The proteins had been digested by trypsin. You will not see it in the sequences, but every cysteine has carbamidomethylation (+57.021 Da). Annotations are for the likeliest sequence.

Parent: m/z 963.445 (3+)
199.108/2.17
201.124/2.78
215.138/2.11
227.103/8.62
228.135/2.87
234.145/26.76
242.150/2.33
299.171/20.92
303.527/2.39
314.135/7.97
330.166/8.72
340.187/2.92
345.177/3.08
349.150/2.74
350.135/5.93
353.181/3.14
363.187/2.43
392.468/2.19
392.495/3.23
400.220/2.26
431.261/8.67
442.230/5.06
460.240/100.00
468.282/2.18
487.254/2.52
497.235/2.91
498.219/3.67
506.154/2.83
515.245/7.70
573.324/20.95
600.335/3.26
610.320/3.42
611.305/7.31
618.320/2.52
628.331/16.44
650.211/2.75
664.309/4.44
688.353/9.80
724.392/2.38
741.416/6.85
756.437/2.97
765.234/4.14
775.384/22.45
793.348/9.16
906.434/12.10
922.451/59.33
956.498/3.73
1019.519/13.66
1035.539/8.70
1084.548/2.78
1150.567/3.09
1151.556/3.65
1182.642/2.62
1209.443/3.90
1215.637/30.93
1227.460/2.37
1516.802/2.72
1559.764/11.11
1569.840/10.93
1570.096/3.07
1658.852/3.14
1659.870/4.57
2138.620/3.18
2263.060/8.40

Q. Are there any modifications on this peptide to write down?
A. Yes. On the peptide: oxidation on M14.

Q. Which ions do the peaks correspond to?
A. y4 at 460.240; y8 at 922.451; y2 at 234.145; y7 at 775.384; y5 at 573.324; b3 at 299.171; b6 at 628.331; y6 at 688.353; LTD internal at 330.166; y9 at 1035.539; PE internal at 227.103; PES internal at 314.135; b5 at 515.245; b6-NH3 at 611.305; b7 at 741.416; FSD internal at 350.135; y4-H2O at 442.230; b5-NH3 at 498.219; b6-H2O at 610.320; a6 at 600.335; y10 at 1150.567; y3-H2O at 345.177; LPE internal at 340.187; b5-H2O at 497.235; DM(+15.99)EN internal at 506.154; QGY internal at 349.150; a5 at 487.254; y3 at 363.187; b7-NH3 at 724.392; IQ internal at 242.150; b4 at 400.220; PE-CO internal at 199.108; LT internal at 215.138

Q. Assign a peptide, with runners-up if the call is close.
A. {"NALTDLIQGYSGDM(+15.99)ENDIFSDLPESK": "99%"}

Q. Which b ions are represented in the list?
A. b3, b4, b5, b6 and b7.